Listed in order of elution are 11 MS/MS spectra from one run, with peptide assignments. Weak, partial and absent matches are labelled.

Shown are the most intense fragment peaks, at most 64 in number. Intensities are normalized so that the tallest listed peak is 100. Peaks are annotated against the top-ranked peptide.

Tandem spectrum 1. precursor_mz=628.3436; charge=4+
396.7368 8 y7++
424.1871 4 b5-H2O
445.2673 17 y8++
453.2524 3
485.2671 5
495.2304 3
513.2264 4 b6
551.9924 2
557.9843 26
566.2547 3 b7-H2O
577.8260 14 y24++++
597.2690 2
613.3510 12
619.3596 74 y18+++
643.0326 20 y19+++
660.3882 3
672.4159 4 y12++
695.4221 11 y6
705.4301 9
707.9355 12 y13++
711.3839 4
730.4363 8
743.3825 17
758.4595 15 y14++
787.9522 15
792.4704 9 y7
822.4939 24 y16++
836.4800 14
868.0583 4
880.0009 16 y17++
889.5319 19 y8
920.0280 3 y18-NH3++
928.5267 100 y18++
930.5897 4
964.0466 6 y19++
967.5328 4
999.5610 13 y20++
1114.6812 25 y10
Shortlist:
- DSPAAAAAPDGATATKPKPPPIGPK(+27.99)R (prob. 30%)

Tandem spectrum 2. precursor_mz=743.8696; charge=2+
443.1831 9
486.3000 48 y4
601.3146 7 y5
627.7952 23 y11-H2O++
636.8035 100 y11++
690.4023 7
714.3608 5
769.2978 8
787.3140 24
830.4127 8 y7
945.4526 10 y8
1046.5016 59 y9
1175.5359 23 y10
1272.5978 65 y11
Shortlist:
- TIPETDTQDPIEK (prob. 99%)
Chemical formula: C63H103N15O26 | Mass error: +3.2 ppm | Residues whose order the peaks leave open: T1-I2, T7-Q8, P10-K13

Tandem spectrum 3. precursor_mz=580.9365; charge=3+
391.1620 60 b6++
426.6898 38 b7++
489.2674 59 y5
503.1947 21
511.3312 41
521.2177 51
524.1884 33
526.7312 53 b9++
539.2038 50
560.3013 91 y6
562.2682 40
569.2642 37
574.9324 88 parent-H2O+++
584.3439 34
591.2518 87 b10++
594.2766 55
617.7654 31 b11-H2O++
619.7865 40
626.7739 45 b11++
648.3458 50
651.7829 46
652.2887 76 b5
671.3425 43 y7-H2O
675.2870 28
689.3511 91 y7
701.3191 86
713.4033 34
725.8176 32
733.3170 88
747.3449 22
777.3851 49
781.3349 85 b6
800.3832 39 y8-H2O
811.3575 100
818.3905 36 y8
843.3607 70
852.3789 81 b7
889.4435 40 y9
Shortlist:
- KLQEEEAAEEAAEAAK + an aluminium ion in place of three protons (+23.958 Da) (site open) (prob. 40%)

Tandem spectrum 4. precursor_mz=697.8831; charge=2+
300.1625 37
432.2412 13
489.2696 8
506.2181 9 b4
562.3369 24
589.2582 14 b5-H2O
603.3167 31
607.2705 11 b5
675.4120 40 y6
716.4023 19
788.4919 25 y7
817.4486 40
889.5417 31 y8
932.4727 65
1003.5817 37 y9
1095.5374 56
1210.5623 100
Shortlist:
- YDLNTIISSKP(+15.99)K (prob. 35%)

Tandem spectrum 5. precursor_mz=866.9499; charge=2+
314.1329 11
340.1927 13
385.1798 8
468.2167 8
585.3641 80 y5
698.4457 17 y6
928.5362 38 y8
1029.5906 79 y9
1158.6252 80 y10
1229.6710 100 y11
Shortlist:
- ATTTEAETTELPEIVK (prob. 90%)
Chemical formula: C74H125N17O30 | Mass error: +4.3 ppm | Residues whose order the peaks leave open: A1-E5, T9-E10, P12-K16

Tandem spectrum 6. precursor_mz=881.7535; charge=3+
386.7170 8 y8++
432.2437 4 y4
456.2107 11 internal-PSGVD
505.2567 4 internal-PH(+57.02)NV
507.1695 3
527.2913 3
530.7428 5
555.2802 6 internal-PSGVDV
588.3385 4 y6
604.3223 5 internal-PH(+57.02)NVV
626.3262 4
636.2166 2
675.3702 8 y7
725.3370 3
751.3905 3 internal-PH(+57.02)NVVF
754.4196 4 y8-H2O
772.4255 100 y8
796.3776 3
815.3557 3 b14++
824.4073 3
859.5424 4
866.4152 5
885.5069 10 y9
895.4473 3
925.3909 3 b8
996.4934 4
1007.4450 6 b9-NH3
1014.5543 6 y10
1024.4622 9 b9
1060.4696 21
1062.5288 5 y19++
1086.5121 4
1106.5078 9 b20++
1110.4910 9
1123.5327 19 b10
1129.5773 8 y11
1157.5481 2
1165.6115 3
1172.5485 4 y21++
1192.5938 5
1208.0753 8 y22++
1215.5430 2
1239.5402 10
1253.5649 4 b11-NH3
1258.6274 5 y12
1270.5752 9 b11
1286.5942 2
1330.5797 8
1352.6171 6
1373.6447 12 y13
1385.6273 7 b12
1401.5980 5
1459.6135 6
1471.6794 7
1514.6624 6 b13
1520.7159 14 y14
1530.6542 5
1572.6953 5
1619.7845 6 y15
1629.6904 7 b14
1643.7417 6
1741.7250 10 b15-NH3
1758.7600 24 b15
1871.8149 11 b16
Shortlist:
- NNAGYPH(+57.02)NVVFDEDEIPSGVDVAK (prob. 70%)

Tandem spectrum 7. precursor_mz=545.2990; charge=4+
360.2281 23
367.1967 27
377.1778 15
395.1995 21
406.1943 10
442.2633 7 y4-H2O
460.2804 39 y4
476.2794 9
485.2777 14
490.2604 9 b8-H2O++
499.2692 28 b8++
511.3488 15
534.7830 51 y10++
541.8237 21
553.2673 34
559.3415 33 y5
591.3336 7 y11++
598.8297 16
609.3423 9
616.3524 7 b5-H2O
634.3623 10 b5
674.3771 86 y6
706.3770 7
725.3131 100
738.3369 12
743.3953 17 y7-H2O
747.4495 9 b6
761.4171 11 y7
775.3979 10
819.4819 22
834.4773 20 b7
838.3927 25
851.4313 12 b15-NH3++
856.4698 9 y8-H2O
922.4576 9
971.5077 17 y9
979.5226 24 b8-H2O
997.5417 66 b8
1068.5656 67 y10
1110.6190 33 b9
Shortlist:
- KKFETLSYLPD(-18.01)LSDVELAK (prob. 50%)
- KKFETLSYLPDLS(-18.01)DVELAK (prob. 35%)
Positional isomers that this scan does not fully resolve.

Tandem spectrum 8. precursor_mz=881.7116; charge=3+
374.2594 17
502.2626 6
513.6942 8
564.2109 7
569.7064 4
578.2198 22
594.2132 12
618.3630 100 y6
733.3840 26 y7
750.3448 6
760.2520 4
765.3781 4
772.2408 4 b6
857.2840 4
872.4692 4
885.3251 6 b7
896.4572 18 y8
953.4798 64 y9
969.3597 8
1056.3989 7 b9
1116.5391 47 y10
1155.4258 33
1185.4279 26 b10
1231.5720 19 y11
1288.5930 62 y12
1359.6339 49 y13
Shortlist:
- SEIPEYLNGEVAGDYGYDPFGLGK and an iron(III) ion in place of three protons (+52.911 Da), position not fixed by the fragments (prob. 90%)

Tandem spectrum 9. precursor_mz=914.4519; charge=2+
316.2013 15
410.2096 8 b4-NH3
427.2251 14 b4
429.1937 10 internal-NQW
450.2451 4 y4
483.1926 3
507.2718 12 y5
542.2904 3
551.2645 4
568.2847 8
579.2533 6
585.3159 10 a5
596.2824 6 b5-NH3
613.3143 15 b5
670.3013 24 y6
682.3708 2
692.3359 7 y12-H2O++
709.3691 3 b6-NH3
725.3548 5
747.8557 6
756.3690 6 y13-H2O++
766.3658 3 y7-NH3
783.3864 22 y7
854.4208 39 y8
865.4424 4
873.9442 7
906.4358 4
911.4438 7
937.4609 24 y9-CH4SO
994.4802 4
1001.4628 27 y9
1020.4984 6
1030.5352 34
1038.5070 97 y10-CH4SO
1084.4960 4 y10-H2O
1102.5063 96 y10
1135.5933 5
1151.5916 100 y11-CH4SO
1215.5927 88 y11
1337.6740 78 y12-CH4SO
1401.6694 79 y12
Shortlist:
- LANQWLTM(+15.99)ALM(+31.99)GGFAR (prob. 90%)
Chemical formula: C80H126N22O23S2 | Mass error: +4.6 ppm | Residues whose order the peaks leave open: L1-Q4, G13-R16

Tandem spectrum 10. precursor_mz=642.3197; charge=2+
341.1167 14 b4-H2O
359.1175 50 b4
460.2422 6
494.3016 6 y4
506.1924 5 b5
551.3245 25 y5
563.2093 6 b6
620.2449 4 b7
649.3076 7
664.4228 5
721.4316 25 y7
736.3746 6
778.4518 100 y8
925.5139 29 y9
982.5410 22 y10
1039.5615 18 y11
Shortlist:
- (+27.99)-SEGGFGGLGSLFK (prob. 80%)
- S(+27.99)EGGFGGLGSLFK (prob. 10%)
Positional isomers that this scan does not fully resolve.

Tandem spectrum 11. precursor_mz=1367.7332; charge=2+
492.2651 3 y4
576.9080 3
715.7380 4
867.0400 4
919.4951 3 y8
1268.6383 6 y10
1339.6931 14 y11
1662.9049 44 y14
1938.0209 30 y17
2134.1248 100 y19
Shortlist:
- IGSLETPVTSSPLIAWYLSNLPGYR (prob. 90%)
Chemical formula: C127H196N30O37 | Mass error: +5.1 ppm | Residues whose order the peaks leave open: I1-T6, P7-V8, T9-S11, P12-I14, W16-Y17, L18-L21, P22-R25

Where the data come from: This one is from Arabidopsis thaliana. The study asks how loss of ABC1 atypical kinases changes the protein composition of chloroplast plastoglobules and thylakoids in Arabidopsis. Wild type and null mutants abc1k1, abc1k3 and abc1k6 were grown on soil, and plastoglobule and thylakoid proteins were separated on two gels (biological replicates). Each lane was cut into gel slices and analysed by label-free LC-MS/MS. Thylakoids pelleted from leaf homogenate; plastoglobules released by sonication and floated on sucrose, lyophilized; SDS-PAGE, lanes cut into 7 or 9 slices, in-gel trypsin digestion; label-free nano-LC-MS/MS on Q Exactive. Conditions of this sample: strain: Col-0; time: 2.5 weeks growth; medium: soil, 16 hour photoperiod. Digested with trypsin. Data were collected on Q Exactive.